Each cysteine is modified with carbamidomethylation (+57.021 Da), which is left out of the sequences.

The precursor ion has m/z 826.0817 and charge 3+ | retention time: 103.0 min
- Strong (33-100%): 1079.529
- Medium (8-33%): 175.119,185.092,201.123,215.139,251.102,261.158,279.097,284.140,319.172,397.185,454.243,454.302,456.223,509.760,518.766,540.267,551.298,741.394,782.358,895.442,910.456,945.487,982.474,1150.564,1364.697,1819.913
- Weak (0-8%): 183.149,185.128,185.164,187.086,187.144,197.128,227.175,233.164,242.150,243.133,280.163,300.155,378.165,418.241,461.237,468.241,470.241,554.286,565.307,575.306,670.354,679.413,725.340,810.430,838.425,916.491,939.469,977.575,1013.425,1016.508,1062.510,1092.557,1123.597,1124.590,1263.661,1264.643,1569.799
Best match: (ac)-APPWVPAM(ox)GFTLAPSLGCFVGSR
Confidence: 0.90
Monoisotopic mass: 2475.2079 Da | Error: +6.2 ppm | Bond coverage: 12 of 22 | Protein match: Translocator protein (TSPO, P30536) | Neutral mass: 2475.223 Da | Order not fixed by the main ion series: A1-F10, G21-S22
Peak annotations: y1 at 175.12; internal-PS at 185.09; internal-LA at 185.13; internal-TL-CO at 187.14; internal-VP at 197.13; internal-SL at 201.12; internal-TL at 215.14; a3 at 280.16; internal-PW at 284.14; y3 at 319.17; y4 at 418.24; internal-WVPA at 454.24; y10++ at 540.27; internal-PWVPA at 551.30; y5 at 565.31; y6 at 725.34; y7 at 782.36; y8 at 895.44; y9 at 982.47; y10-NH3 at 1062.51; y10 at 1079.53; y11 at 1150.56; y12 at 1263.66; y13 at 1364.70; y18-CH4SO at 1819.91

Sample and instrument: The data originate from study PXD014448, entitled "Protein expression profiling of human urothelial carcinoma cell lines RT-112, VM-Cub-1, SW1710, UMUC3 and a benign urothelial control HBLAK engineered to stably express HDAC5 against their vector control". Source organism: Homo sapiens. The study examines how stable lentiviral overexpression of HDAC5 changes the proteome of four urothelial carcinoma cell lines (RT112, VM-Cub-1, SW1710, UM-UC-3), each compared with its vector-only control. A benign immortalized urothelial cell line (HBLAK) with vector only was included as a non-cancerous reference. Recorded for this sample: strain: UM-UC-3; material: cultured cells; genotype: HDAC5 overexpression (lentiviral); health: urothelial carcinoma; medium: DMEM GlutaMAX with 10% fetal calf serum. Digest: trypsin. MS instrument: Q Exactive | fragmentation: HCD.